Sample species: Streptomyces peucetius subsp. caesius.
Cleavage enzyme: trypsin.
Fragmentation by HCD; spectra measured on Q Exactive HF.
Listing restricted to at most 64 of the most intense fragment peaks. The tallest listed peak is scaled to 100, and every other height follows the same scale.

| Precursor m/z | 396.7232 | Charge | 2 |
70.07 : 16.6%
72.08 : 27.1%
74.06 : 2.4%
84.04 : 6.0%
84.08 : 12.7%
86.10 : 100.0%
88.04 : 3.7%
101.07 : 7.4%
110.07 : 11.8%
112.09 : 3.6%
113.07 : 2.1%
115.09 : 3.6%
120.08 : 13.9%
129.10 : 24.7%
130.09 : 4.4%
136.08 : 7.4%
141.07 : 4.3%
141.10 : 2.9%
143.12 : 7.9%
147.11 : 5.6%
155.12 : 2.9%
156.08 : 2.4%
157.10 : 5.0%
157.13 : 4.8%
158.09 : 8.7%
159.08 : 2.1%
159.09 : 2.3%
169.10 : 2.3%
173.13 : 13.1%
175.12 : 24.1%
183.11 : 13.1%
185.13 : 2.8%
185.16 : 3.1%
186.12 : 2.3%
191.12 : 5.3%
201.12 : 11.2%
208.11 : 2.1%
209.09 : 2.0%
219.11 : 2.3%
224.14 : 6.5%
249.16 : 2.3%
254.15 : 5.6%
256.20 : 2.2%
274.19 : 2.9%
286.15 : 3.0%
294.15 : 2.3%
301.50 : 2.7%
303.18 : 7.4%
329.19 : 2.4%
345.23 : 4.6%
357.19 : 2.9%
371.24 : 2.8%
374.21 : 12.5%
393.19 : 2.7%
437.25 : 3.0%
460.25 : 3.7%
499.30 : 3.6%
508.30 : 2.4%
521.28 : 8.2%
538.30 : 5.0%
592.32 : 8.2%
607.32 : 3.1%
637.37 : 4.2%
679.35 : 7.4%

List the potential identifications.
LSAFAGAR
P(correct): 0.99
Other contenders: none

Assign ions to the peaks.
- 175.12: y1
- 303.18: y3
- 374.21: y4
- 521.28: y5
- 592.32: y6
- 679.35: y7
- 201.12: b2
- 158.09: y1-NH3
- 286.15: y3-NH3
- 357.19: y4-NH3
- 183.11: b2-H2O
- 254.15: b3-H2O
- 173.13: a2
- 141.07: internal SA-H2O
- 159.08: internal SA
- 191.12: internal AF-CO
- 219.11: internal AF
- 86.10: immonium L/I
- 112.09: immonium R-NH3
- 120.08: immonium F

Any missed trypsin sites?
Zero.

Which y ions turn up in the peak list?
y1, y3, y4, y5, y6 and y7.